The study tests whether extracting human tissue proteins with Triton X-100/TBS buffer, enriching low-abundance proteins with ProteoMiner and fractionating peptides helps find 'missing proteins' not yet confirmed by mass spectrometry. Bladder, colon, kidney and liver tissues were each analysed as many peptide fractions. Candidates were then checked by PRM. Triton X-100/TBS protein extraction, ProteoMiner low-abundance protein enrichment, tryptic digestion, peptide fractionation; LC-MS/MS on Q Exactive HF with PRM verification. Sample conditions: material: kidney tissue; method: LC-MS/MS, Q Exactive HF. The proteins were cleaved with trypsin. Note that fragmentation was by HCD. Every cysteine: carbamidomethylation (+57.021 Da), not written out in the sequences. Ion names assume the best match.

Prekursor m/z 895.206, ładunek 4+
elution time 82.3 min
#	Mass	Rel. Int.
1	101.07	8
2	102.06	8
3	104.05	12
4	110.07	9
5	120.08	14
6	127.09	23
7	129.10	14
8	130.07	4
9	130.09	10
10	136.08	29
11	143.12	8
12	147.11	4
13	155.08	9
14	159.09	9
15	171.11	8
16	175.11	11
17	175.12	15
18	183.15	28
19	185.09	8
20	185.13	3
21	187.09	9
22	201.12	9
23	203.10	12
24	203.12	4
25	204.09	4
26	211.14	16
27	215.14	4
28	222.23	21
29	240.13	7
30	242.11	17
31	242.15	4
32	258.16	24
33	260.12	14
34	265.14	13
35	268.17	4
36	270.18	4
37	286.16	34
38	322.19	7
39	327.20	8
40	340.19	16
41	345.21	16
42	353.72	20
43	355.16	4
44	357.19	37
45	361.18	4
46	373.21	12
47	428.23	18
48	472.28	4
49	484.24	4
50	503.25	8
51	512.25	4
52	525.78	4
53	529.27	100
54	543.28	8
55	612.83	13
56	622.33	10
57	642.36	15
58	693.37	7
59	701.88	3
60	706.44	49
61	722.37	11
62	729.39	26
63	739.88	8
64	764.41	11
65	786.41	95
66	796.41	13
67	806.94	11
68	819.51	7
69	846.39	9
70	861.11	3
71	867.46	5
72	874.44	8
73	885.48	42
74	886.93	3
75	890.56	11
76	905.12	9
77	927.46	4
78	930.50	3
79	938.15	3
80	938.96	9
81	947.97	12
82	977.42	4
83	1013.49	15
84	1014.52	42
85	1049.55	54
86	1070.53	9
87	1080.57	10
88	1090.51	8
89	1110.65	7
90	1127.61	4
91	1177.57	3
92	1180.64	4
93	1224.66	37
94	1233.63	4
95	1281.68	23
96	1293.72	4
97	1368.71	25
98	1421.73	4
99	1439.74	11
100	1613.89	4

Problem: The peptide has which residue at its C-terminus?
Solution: Arginine, written R.

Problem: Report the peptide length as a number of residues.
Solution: 36 residues long.

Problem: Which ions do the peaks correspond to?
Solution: 102.06 = Imm-E; 104.05 = Imm-M; 127.09 = internal GP-CO; 143.12 = internal GI-CO; 155.08 = internal GP; 159.09 = Imm-W; 171.11 = internal GI; 175.12 = y1; 183.15 = internal PI-CO; 185.09 = internal PS; 185.13 = internal LA; 201.12 = internal IS; 211.14 = internal PI; 240.13 = internal AAP; 242.11 = internal SGP; 258.16 = a2; 265.14 = y5²⁺; 268.17 = internal GPI; 286.16 = b2; 340.19 = internal PIE; 355.16 = internal AAPD; 357.19 = b3; 361.18 = y3; 428.23 = b4; 512.25 = y5-NH3; 529.27 = y5; 543.28 = internal PSTSGI; 612.83 = y12²⁺; 622.33 = internal PDRGPV; 642.36 = y6; 729.39 = y7; 739.88 = b15²⁺; 786.41 = y8; 796.41 = b7; 867.46 = y9-H2O; 874.44 = b18-H2O²⁺; 885.48 = y9; 938.96 = b19-H2O²⁺; 947.97 = b19²⁺; 1013.49 = b20²⁺; 1014.52 = y10; 1049.55 = b10; 1070.53 = y22-NH3²⁺; 1127.61 = y11; 1177.57 = b24²⁺; 1224.66 = y12; 1233.63 = b12; 1281.68 = y13; 1368.71 = y14; 1421.73 = b14; 1439.74 = y15

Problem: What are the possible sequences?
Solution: VWAAPDRGPVPSTSGISSEMLASGPIEVGSLPAGER - confident, 99%

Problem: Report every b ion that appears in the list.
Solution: b2, b3, b4, b7, b10, b12, b14, b15, b19, b20 and b24.

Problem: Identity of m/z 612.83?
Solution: The signal at m/z 612.83 is annotated y12²⁺: the last 12 residues (PIEVGSLPAGER), charge 2+.

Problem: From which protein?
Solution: Ubiquitin carboxyl-terminal hydrolase 19 (USP19, O94966), residues 929 to 964.